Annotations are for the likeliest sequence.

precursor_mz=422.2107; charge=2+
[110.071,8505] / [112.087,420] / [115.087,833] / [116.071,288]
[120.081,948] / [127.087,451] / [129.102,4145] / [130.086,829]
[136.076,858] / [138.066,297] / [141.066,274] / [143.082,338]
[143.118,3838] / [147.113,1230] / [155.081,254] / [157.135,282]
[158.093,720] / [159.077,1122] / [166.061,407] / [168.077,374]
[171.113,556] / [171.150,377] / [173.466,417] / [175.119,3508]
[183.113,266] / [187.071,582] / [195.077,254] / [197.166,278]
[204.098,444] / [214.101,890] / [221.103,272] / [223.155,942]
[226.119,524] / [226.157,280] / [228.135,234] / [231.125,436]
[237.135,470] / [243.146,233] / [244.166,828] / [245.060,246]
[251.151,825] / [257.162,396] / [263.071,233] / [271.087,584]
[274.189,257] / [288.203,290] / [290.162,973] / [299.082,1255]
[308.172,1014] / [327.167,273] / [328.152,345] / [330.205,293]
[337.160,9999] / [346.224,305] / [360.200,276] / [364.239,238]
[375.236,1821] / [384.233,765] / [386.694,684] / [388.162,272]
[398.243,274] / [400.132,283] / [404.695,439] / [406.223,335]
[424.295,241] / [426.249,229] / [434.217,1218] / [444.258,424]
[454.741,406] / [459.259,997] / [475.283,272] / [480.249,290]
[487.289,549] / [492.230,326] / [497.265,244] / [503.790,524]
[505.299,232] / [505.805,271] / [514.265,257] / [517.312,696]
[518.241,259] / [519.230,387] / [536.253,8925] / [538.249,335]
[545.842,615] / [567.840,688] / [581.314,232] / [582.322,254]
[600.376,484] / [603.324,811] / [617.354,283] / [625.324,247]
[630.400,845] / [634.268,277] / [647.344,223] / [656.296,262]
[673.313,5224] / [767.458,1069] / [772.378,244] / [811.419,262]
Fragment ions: 110.071 Imm-H | 112.087 Imm-R-NH3 | 143.118 a2 | 158.093 y1-NH3 | 171.113 b2 | 175.119 y1 | 237.135 int(VH) | 245.060 int(C[Carboxymethyl]T-H2O) | 257.162 y2-NH3 | 263.071 int(C[Carboxymethyl]T) | 271.087 int(HC[Carboxymethyl]-CO) | 274.189 y2 | 290.162 b3-H2O | 299.082 int(HC[Carboxymethyl]) | 308.172 b3 | 328.152 y5-H2O^2 | 337.160 y5^2 | 375.236 y3 | 386.694 y6^2 | 400.132 int(HC[Carboxymethyl]T) | 518.241 y4-H2O | 519.230 y4-NH3 | 536.253 y4 | 673.313 y5 | 772.378 y6
Likeliest peptide: AVHC[Carboxymethyl]TVR, near certain, 99%
Modified residues: carboxymethylation on C4
Calculated mass: 842.4069 Da
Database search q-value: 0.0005
From protein: Large ribosomal subunit protein uL5 (RPL11, P62913)
Protein positions: 69-75
Precursor neutral mass: 842.407 Da
Cleavage: one end was not made by the enzyme

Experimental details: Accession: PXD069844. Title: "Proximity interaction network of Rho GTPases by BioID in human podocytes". Derived from Homo sapiens. Experimental condition: material: immortalized podocytes, streptavidin pulldown; treatment: BioID bait Rac1; genotype: nucleotide-free mutant. Proteolysis was carried out with trypsin. Source instrument: Orbitrap Fusion.